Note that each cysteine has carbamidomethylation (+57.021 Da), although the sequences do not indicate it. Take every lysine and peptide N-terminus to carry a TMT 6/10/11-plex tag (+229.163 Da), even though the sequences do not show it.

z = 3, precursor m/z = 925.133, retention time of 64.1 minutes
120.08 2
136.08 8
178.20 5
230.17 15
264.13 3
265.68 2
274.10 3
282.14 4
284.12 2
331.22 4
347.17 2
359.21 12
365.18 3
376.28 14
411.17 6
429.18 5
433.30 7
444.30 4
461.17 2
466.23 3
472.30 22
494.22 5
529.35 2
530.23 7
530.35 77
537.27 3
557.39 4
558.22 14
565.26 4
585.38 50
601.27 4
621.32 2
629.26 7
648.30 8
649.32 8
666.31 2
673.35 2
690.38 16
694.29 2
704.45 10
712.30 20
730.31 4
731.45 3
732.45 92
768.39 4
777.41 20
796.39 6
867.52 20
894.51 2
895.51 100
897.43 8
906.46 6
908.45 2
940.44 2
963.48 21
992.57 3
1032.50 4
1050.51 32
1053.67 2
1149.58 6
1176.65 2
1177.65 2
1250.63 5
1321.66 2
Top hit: ELLFYPPSM(+15.99)EATVSGESCPGK
Estimated confidence: 99%
Next best: none found
Mods: oxidation on M9 | Share of listed intensity explained: 83% | Bond coverage: 18 of 20 | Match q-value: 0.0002 | Protein match: BOS complex subunit NOMO1 (Nomo1, Q6GQT9) | Residues: 763-783
Fragment ions:
120.08 2 immonium F
136.08 8 immonium Y
178.20 5 n/a
230.17 15 whole tag
264.13 3 int(PPS-H2O)
265.68 2 y3++
274.10 3 int(SGE)
282.14 4 int(PPS)
284.12 2 n/a
331.22 4 a1+
347.17 2 n/a
359.21 12 b1+
365.18 3 n/a
376.28 14 y1+
411.17 6 n/a
429.18 5 int(PPSM(+15.99))
433.30 7 y2+
444.30 4 a2+
461.17 2 int(PSM(+15.99)E)
466.23 3 n/a
472.30 22 b2+
494.22 5 n/a
529.35 2 n/a
530.23 7 n/a
530.35 77 y3+
537.27 3 n/a
557.39 4 a3+
558.22 14 int(PPSM(+15.99)E)
565.26 4 n/a
585.38 50 b3+
601.27 4 n/a
621.32 2 n/a
629.26 7 int(PPSM(+15.99)EA)
648.30 8 n/a
649.32 8 n/a
666.31 2 n/a
673.35 2 y4-NH3+
690.38 16 y4+
694.29 2 n/a
704.45 10 a4+
712.30 20 n/a
730.31 4 n/a
731.45 3 n/a
732.45 92 b4+
768.39 4 n/a
777.41 20 y5+
796.39 6 n/a
867.52 20 a5+
894.51 2 n/a
895.51 100 b5+
897.43 8 n/a
906.46 6 y6+
908.45 2 n/a
940.44 2 n/a
963.48 21 y7+
992.57 3 b6+
1032.50 4 y8-H2O+
1050.51 32 y8+
1053.67 2 n/a
1149.58 6 y9+
1176.65 2 b8+
1177.65 2 b8+ isotope
1250.63 5 y10+
1321.66 2 y11+

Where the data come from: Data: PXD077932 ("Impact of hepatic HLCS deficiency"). Sample source (organism): Mus musculus. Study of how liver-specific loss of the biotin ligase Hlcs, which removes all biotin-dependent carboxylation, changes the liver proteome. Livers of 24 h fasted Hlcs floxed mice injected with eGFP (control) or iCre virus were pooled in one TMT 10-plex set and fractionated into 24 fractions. The sample: run type: fraction series; material: liver; genotype: Hlcs floxed; time: 24 h fasted; tmt mix: eGFP-injected control and iCre-injected Hlcs liver knockout; fraction: 5. The digesting enzyme was trypsin. For these measurements the instrument was Orbitrap Fusion Lumos and fragmentation was done by HCD.